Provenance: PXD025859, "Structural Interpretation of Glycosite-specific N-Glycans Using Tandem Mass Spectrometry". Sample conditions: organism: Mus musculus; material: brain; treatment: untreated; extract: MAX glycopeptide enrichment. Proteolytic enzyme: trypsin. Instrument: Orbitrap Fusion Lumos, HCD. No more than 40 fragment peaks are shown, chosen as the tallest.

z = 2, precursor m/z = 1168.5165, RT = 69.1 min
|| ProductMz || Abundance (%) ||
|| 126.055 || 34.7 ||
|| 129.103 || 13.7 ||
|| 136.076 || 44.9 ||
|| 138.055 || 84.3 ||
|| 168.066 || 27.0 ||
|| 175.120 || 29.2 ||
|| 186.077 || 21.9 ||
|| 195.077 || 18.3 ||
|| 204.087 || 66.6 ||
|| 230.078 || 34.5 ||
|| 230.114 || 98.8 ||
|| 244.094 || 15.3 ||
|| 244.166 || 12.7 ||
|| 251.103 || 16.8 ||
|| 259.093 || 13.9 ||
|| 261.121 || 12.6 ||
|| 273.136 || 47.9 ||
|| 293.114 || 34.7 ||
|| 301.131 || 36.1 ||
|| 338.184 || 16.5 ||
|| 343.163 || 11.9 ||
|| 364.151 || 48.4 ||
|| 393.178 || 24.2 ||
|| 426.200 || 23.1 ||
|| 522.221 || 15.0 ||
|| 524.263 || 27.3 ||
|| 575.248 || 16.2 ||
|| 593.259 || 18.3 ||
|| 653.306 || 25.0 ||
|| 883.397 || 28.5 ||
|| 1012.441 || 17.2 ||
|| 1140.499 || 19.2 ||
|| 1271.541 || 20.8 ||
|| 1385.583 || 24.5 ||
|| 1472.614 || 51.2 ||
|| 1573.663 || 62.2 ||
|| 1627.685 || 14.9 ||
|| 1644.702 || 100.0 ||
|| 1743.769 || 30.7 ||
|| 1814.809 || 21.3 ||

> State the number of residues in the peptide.
The peptide is 19 residues long.

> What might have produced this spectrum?
TQYEAVATSNMQETEEWYR (near certain, 99%)

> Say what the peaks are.
mz,ion
1644.702,y13
230.114,b2
1573.663,y12
1472.614,y11
364.151,int. YEA
136.076,immonium Y
293.114,int. YE
1743.769,y14
175.120,y1
883.397,y6
524.263,y3
653.306,y4
1385.583,y10
393.178,b3
1814.809,y15
1271.541,y9
1140.499,y8
593.259,b5
1012.441,y7
338.184,y2
575.248,b5-H2O
522.221,b4
1627.685,y13-NH3
259.093,int. EE

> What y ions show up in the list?
y1, y2, y3, y4, y6, y7, y8, y9, y10, y11, y12, y13, y14 and y15.

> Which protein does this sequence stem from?
Glial fibrillary acidic protein (Gfap, P03995, Mus musculus), residues 237 to 255.